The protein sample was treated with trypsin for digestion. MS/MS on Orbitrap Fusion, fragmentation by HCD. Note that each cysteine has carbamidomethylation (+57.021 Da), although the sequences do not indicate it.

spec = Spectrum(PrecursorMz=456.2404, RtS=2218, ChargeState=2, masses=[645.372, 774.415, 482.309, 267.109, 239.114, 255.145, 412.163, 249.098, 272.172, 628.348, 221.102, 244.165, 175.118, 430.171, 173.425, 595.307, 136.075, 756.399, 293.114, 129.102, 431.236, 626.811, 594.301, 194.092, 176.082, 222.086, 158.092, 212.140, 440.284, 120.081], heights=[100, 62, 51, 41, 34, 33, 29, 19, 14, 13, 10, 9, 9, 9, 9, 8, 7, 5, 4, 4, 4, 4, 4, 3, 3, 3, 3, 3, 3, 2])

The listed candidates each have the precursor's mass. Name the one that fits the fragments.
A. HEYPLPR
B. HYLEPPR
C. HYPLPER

HEYPLPR, option A.

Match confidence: very high
Peak identities:
- 136.075: imm. Y
- 158.092: y_1-NH3
- 175.118: y_1
- 239.114: a_2
- 249.098: b_2-H2O
- 255.145: y_2-NH3
- 267.109: b_2
- 272.172: y_2
- 293.114: int EY
- 412.163: b_3-H2O
- 430.171: b_3
- 482.309: y_4
- 628.348: y_5-NH3
- 645.372: y_5
- 756.399: y_6-H2O
- 774.415: y_6